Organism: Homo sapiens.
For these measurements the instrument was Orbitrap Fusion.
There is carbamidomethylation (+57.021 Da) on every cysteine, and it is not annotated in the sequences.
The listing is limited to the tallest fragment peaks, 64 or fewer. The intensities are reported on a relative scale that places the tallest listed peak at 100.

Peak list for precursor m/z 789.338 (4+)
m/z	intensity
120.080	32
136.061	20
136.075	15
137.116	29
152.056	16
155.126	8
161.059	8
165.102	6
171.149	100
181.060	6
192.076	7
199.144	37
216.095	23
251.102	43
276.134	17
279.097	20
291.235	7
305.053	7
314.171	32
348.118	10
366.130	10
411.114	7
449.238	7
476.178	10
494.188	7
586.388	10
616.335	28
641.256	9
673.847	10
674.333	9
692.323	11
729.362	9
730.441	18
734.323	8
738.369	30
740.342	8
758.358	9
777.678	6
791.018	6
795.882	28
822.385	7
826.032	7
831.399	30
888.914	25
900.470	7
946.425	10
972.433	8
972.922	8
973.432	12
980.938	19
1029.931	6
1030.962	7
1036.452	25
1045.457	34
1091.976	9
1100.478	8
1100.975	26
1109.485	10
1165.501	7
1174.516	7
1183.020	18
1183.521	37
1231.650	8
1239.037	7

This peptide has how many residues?
A total of 27 residues.

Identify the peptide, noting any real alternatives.
VVDYSQFQES[+79.9663]DDADEDYGR[+10.0083]DSGPPTK[+8.0142]K[+8.0142] [99%]

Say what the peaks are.
a2 = 171.149 | internal-YS = 251.102 | y21-98^2 M+1 = 1183.521 | b2 = 199.144 | y19-98^2 = 1045.457 | b3 = 314.171 | imm F = 120.080 | y15^2 = 831.399 | y13^2 = 738.369 | y1-18 = 137.116 | y11^2 = 616.335 | y14^2 = 795.882 | y16^2 = 888.914 | internal-SQ = 216.095 | internal-DY = 279.097 | y18-98^2 = 980.938 | y21-98^2 = 1183.020 | y7 = 730.441 | internal-QF = 276.134 | imm Y = 136.075 | b6 = 692.323 | y20-98^2 = 1109.485 | internal-DYS = 366.130 | internal-DYS-18 = 348.118 | y12^2 = 673.847 | y5 = 586.388 | y17^2 = 946.425 | y13-18^2 = 729.362 | y11 = 1231.650 | y1 = 155.126 | internal-DYSQ = 494.188 | y2 = 291.235 | y18^2 = 1029.931

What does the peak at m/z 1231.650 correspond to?
m/z 1231.650 is assigned as y11, that is, the last 11 residues (YGRDSGPPTKK), charge 1+.

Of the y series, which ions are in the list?
y1, y2, y5, y7, y11, y12, y13, y14, y15, y16, y17 and y18.